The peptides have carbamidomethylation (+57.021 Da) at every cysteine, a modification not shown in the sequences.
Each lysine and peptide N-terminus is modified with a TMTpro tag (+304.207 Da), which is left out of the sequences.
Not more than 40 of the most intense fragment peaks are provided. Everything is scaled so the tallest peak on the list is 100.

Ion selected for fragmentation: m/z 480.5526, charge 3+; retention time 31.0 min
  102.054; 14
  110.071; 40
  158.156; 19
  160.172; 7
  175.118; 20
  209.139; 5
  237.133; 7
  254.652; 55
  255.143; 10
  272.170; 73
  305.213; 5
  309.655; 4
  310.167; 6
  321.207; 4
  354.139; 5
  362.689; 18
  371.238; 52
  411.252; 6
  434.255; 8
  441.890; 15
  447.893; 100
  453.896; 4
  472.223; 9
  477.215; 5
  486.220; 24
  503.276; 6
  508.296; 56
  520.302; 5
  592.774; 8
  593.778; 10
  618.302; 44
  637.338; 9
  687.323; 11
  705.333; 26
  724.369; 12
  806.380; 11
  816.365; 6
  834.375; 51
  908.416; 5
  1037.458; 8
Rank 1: ES[Phospho]DSEHVPR - confident, 99%
PTMs: phosphorylation on S2 | Chemical formula: C50[13C]7H92N15[15N]2O24P | Mass error: -3.8 ppm | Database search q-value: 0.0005 | Precursor neutral mass: 1438.636 Da | Residues the ladder does not order: S2-D3
Peak labels:
* 102.054 = Imm-E
* 110.071 = Imm-H
* 175.118 = y1
* 209.139 = internal-HV-CO
* 237.133 = internal-HV
* 254.652 = y4(2+)
* 255.143 = y2-NH3
* 272.170 = y2
* 305.213 = tag ion
* 310.167 = y5-H2O(2+)
* 354.139 = internal-SEH
* 362.689 = y6(2+)
* 371.238 = y3
* 434.255 = b1
* 447.893 = precursor-H3PO4(3+)
* 486.220 = b6-H3PO4(2+)
* 503.276 = b2-H3PO4
* 508.296 = y4
* 618.302 = b3-H3PO4
* 637.338 = y5
* 705.333 = b4-H3PO4
* 724.369 = y6
* 834.375 = b5-H3PO4
* 908.416 = y8-H3PO4

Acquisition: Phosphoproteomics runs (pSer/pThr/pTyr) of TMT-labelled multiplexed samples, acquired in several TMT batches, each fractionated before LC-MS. Recorded for this sample: fraction: 1. The protease here was trypsin. Fragmented by HCD.